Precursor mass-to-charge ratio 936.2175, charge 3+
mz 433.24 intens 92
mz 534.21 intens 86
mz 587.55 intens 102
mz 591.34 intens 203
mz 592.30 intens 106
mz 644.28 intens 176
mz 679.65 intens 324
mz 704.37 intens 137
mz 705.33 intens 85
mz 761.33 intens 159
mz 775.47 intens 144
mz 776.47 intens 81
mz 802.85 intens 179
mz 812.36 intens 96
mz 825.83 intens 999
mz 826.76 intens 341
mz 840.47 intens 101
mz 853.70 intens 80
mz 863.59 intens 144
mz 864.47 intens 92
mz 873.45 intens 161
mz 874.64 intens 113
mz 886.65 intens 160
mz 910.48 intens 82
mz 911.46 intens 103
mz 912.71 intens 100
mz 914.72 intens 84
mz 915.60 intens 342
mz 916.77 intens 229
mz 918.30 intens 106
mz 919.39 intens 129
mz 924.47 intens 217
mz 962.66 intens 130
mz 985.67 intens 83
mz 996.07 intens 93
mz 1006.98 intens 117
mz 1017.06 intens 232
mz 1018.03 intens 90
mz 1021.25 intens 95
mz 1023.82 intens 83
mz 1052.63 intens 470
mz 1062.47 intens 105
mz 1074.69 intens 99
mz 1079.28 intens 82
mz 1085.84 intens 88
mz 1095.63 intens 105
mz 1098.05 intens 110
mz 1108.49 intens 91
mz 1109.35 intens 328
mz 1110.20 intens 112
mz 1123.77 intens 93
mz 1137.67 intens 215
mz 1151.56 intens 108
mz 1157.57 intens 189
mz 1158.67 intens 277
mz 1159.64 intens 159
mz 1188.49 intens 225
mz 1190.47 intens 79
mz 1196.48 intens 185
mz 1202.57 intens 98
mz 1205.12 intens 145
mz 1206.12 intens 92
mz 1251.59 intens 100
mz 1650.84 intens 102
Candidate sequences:
#1 [+229.1629]-DWSK[+229.1629]VVLAYEPVWAIGTGK[+229.1629] - 99%
Mods: a TMT 6/10/11-plex tag on the N-terminus, a TMT 6/10/11-plex tag on K4 and a TMT 6/10/11-plex tag on K19 | Elemental formula: C125[13C]12H211N26[15N]3O33 | Monoisotopic mass: 2805.6038 Da | Intensity explained: 34% | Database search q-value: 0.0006 | Source protein: Triosephosphate isomerase (TPI1, P60174) | Residues: 157-175 | Organism: Homo sapiens
Fragment assignments: [(433.24, "y2"), (534.21, "y3"), (587.55, "b6++"), (591.34, "y4"), (592.30, "y4 isotope"), (644.28, "y10++ or b7++"), (679.65, "b8++"), (704.37, "y5"), (761.33, "y12++ or b9++"), (775.47, "y6"), (776.47, "y6 isotope"), (825.83, "b10++"), (914.72, "b12-H2O++"), (1017.06, "b13++"), (1074.69, "b5"), (1095.63, "y16++"), (1108.49, "b15++"), (1157.57, "y9")]

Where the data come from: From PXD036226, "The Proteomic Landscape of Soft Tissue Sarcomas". The origin of the sample is Homo sapiens. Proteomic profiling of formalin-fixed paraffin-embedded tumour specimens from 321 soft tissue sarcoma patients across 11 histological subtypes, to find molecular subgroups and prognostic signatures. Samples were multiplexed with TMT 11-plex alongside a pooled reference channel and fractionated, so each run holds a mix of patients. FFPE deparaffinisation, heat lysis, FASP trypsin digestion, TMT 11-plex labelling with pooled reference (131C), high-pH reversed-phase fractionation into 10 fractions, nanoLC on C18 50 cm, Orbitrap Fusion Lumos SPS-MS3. Conditions of this sample: material: formalin-fixed paraffin-embedded tumour tissue; clinical group: soft tissue sarcoma; mixed: 10 sarcoma patient samples plus pooled reference; fraction: high-pH fraction 05. The digest was prepared with trypsin. MS/MS on Orbitrap Fusion Lumos, fragmentation by CID. The fragment scans are low resolution (about ±0.5 m/z).